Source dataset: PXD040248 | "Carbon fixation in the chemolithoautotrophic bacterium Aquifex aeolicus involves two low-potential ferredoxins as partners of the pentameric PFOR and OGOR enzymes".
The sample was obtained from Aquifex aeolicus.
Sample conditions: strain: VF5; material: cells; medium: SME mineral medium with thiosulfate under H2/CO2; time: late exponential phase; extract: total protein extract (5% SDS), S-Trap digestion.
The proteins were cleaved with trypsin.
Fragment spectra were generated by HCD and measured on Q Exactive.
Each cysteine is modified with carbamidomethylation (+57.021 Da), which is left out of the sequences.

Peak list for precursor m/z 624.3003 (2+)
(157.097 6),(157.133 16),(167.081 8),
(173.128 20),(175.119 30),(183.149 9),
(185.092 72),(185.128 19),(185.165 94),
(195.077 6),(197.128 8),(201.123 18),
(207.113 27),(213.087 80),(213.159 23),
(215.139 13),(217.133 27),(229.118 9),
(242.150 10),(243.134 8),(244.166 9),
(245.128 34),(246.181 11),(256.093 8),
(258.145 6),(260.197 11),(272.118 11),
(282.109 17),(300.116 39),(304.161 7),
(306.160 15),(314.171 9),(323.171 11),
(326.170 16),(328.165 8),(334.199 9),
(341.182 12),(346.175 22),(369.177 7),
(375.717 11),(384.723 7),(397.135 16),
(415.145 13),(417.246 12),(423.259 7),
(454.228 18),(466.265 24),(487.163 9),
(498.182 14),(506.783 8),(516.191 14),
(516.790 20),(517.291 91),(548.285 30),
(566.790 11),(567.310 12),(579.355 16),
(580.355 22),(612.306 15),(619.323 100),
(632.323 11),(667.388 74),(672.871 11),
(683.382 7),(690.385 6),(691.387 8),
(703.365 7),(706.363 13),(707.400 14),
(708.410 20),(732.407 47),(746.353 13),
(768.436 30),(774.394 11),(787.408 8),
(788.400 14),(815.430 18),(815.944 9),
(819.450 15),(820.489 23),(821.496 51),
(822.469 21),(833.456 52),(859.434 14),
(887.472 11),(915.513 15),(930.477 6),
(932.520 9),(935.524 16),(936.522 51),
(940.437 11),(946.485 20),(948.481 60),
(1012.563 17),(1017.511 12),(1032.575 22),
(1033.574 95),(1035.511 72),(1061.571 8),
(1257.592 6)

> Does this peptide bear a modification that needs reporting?
None.

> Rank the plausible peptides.
#1 DPSDTIAMLER	99%

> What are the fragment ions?
175.119 [y1]; 185.092 [a2]; 195.077 [b2-H2O]; 213.087 [b2]; 282.109 [b3-H2O]; 300.116 [b3]; 304.161 [y2]; 397.135 [b4-H2O]; 415.145 [b4]; 417.246 [y3]; 498.182 [b5-H2O]; 516.191 [b5]; 548.285 [y4]; 566.790 [y10(2+)]; 619.323 [y5]; 732.407 [y6]; 833.456 [y7]; 930.477 [y8-H2O]; 948.481 [y8]; 1017.511 [y9-H2O]; 1035.511 [y9]

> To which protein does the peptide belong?
PspA/IM30 family protein (aq_1345, O67361), residues 170 to 180.